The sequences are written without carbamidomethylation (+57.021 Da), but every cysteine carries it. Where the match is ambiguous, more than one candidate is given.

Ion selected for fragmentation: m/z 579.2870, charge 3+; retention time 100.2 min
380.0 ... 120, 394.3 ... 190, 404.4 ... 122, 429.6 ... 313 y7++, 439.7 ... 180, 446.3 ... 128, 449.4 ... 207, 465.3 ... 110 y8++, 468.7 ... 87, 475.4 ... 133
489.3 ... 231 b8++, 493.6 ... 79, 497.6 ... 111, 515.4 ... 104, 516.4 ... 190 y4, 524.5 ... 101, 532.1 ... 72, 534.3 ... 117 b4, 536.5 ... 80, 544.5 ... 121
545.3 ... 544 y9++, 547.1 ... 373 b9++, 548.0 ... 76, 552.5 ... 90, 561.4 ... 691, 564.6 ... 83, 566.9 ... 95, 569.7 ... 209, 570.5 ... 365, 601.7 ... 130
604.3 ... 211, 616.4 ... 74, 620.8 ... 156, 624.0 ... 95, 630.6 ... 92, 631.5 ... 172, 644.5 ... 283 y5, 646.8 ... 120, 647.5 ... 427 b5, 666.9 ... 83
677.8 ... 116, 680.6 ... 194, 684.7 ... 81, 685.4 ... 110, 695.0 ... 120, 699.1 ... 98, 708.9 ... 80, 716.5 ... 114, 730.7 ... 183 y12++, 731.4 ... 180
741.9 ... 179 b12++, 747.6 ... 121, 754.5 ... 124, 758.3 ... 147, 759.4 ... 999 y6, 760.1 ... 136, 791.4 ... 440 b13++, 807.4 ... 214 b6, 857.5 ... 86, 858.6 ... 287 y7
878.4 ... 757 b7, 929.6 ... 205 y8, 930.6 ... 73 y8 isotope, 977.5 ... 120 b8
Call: YLQEICAVDQDFVK[Label:13C(6)15N(2)]
Estimated probability: 99%
Modifications: a heavy SILAC label on K14 | Formula: C71[13C]6H118N16[15N]2O25S | Calculated mass: 1734.8378 Da | Bond coverage: 10 of 13 | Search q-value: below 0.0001 | Taxon: Staphylococcus aureus | Observed mass: 1734.839 Da | Order not fixed by the main ion series: Y1-L2, Q3-E4, D11-F12

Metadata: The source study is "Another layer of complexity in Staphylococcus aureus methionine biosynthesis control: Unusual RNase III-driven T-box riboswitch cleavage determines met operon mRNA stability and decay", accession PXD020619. Taxonomy: Staphylococcus aureus subsp. aureus str. Newman. Proteins were subjected to digestion with trypsin. Tandem mass spectra were obtained by CID. Fragment masses are of low resolution, good to about 0.5 m/z.